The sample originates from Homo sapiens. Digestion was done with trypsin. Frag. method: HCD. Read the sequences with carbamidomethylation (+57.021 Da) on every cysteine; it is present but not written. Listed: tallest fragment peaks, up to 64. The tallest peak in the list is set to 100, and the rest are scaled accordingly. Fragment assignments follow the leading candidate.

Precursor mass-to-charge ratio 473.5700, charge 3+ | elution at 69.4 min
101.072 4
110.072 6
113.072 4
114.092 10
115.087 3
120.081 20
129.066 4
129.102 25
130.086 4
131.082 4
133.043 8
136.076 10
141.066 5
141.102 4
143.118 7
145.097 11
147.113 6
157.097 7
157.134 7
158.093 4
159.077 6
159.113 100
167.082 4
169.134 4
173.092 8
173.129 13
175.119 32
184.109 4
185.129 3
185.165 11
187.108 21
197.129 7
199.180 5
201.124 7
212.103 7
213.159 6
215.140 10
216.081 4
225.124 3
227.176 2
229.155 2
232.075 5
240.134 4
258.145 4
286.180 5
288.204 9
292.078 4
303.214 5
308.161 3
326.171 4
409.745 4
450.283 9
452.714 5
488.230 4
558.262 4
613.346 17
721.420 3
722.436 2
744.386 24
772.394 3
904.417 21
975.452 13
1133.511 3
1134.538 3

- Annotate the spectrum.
    175.119 y1 +R
  303.214 y2 +K
  450.283 y3 +F
  613.346 y4 +Y
  744.386 y5 +M
  904.417 y6 +C
  452.714 y6^2+
  975.452 y7 +A
  488.230 y7^2+
  1133.511 y9 +GT
  187.108 b2 +SV
  286.180 b3 +V
  158.093 y1-17
  558.262 y9-18^2+
  159.113 a2
  129.102 internal VG-28
  131.082 internal GT-28
  141.066 internal GT-18
  145.097 internal TA-28
  157.097 internal VG
  159.077 internal GT
  173.092 internal TA
  232.075 internal AC
  240.134 internal VGT-18
  258.145 internal VGT
  292.078 internal CM
  120.081 imm(F)
  133.043 imm(C(cam))
  136.076 imm(Y)

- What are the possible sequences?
  1. SVVGTACMYFKR (99%)

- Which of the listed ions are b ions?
  b2 and b3.

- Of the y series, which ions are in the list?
  y1, y2, y3, y4, y5, y6, y7 and y9.

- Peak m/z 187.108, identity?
  mz=187.108; ion=b2; description=the first 2 residues (SV), charge 1+